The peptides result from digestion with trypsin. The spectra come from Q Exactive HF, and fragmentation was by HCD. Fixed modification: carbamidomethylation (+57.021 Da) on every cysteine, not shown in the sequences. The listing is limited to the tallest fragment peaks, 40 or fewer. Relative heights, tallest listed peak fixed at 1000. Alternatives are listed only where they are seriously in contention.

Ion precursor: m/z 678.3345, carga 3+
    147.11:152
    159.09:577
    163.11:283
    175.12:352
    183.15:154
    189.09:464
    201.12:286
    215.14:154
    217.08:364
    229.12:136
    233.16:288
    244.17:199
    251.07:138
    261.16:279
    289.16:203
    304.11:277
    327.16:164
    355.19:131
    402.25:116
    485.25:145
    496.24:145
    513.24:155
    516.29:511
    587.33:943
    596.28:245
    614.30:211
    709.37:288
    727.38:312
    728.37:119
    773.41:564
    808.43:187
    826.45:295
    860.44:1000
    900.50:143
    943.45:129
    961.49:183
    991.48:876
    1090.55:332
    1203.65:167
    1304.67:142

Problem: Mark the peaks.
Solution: y1 = 175.12, y2 = 289.16, y3 = 402.25, y4 = 516.29, y5 = 587.33, y6 = 773.41, y7 = 860.44, y8 = 991.48, y8^2+ = 496.24, y9 = 1090.55, y11 = 1304.67, b2 = 217.08, b9 = 943.45, a2 = 189.09, internal TL = 215.14, internal PGTA = 327.16, internal WANI = 485.25, internal PGTAW = 513.24, internal PGTAWT = 614.30, imm(W) = 159.09

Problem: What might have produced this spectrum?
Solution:
#1 SEPGTAWTLVMSWANINR [almost certain, 99%]

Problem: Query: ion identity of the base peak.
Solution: The peak at m/z 860.44 is the ion y7, which here means the last 7 residues (SWANINR), charge 1+.